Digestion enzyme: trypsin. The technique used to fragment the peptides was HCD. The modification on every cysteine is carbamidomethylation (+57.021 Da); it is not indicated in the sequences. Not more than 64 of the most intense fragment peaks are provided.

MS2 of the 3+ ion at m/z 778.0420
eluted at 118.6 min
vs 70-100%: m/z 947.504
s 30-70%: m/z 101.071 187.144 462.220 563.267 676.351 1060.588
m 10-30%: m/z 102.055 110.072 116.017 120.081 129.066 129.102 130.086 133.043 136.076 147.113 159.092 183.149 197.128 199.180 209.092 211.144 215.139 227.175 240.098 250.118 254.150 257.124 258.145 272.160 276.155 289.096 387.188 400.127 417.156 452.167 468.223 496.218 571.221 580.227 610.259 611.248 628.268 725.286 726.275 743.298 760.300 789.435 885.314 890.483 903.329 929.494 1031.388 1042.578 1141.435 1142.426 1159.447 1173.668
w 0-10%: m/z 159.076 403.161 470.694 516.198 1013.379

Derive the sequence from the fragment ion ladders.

Precursor m/z 778.0420 at 3+ works out to 2331.104 Da neutral mass.

Here is the y series, read from the C-terminus and starting from water plus a proton (19.018):
y1 147.113: +128.095 = K
y2 276.155: +129.042 = E
y ion 462.220: +186.065 = a gap that fits W, or A + D, or E + G (order open)
y ion 563.267: +101.047 = T
y ion 676.351: +113.084 = L/I
y ion 789.435: +113.084 = L/I
y ion 890.483: +101.048 = T
y ion 947.504: +57.021 = G
y ion 1060.588: +113.084 = L/I
y ion 1173.668: +113.080 = L/I
Final y -> MH+: 1158.44 = a gap of unknown composition

b series, read from the N-terminus, beginning at a proton (1.007):
b ion 628.268: +627.261 = a gap of unknown composition
b ion 743.298: +115.030 = D
b ion 903.329: +160.031 = C(+57.02)
b ion 1031.388: +128.059 = Q
b ion 1159.447: +128.059 = Q

These steps get as far as [gap 627.261]DCQQLLGTLLT[gap 186.065]EK, leaving the gaps open. L stands for leucine or isoleucine, which have the same mass.

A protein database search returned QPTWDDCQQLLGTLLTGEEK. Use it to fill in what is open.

The gap of 627.261 is QPTWD, calculated 627.265.
The gap of 186.065 is GE, calculated 186.064.
Its calculated mass is 2331.105 Da, and the precursor gives 2331.104.

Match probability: 0.99
Peak assignments: 101.071: a1 | 102.055: immonium E | 129.102: y1-H2O | 130.086: y1-NH3 | 133.043: immonium C(cam) | 147.113: y1 | 159.076: internal GT | 159.092: immonium W | 187.144: internal TL-CO | 197.128: internal TL-H2O | 199.180: internal LL-CO | 209.092: b2-NH3 | 215.139: internal TL | 227.175: internal LL | 254.150: internal LGT-H2O | 257.124: internal QQ | 258.145: y2-H2O | 272.160: internal LGT | 276.155: y2 | 289.096: internal CQ | 387.188: y3-H2O | 403.161: internal TWD | 417.156: internal CQQ | 462.220: y4 | 496.218: b4-NH3 | 563.267: y5 | 610.259: b5-H2O | 611.248: b5-NH3 | 628.268: b5 | 676.351: y6 | 725.286: b6-H2O | 726.275: b6-NH3 | 743.298: b6 | 789.435: y7 | 885.314: b7-H2O | 890.483: y8 | 903.329: b7 | 929.494: y9-H2O | 947.504: y9 | 1013.379: b8-H2O | 1031.388: b8 | 1042.578: y10-H2O | 1060.588: y10 | 1141.435: b9-H2O | 1142.426: b9-NH3 | 1159.447: b9 | 1173.668: y11